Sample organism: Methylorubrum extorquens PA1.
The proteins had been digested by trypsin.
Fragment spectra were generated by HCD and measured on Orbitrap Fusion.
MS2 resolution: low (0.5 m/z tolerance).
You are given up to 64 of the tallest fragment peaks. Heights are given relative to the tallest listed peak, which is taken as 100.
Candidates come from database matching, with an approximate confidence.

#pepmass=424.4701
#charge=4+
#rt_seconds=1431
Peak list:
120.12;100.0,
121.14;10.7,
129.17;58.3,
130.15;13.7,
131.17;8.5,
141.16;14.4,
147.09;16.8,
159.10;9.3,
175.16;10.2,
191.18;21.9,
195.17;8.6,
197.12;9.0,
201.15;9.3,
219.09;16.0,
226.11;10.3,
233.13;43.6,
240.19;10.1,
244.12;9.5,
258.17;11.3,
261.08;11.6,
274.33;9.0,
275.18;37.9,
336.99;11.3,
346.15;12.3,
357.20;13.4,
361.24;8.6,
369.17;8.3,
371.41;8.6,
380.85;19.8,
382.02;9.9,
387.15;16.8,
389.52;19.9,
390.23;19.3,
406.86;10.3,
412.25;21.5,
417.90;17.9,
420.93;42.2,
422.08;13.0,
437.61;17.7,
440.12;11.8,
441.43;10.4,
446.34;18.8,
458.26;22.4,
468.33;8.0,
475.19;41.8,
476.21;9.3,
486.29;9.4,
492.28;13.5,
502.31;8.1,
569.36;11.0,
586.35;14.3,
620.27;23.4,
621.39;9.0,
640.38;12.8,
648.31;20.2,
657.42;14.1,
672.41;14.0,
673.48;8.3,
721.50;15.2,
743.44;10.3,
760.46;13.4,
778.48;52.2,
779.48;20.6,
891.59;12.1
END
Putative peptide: KEEAQAFLGTTEDKK
Probability correct: 0.99
Modified residues: none
Monoisotopic mass: 1693.8523 Da
Mass error: -0.6 ppm
Share of listed intensity explained: 40%
Peak labels: 120.12 imm F; 129.17 y1-H2O; 147.09 y1; 258.17 b2; 275.18 y2; 369.17 b3-H2O; 387.15 b3; 390.23 y3; 446.34 y8(2+); 458.26 b4; 586.35 b5; 620.27 y5; 621.39 y5+i; 721.50 y6; 778.48 y7; 779.48 y7+i